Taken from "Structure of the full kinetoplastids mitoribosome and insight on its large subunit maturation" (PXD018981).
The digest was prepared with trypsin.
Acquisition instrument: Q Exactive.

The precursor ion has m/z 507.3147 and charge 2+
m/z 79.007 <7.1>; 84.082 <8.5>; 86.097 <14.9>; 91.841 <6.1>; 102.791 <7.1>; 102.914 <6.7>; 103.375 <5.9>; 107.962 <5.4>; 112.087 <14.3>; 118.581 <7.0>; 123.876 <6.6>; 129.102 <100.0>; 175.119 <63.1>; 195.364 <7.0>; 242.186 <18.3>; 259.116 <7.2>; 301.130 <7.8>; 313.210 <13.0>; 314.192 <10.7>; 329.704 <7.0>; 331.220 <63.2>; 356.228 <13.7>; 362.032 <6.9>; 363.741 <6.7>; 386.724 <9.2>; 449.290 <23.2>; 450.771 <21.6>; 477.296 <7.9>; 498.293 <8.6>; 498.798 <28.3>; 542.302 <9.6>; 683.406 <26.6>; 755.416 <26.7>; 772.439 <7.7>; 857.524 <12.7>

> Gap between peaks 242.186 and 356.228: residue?
Between the peaks lies a gap of 114.042, matching asparagine (N), for which the residue mass is 114.043.

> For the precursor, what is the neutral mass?
1012.615 Da, from (m/z − 1.00728) × 2.

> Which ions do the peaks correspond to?
175.12 y(1) | 331.22 y(2) | 329.70 y(5)++ | 772.44 y(6) | 386.72 y(6)++ | 450.77 y(7)++ | 242.19 b(2) | 356.23 b(3) | 683.41 b(6) | 313.21 y(2)-H2O | 314.19 y(2)-NH3 | 542.30 y(4)-NH3 | 755.42 y(6)-NH3 | 498.80 precursor-NH3++ | 84.08 immonium K-NH3 | 86.10 immonium L/I | 112.09 immonium R-NH3

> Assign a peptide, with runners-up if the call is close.
LKNVLDRR
Confidence: 95%

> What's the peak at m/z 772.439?
m/z 772.439 is assigned as y(6), that is, the last 6 residues (NVLDRR), charge 1+.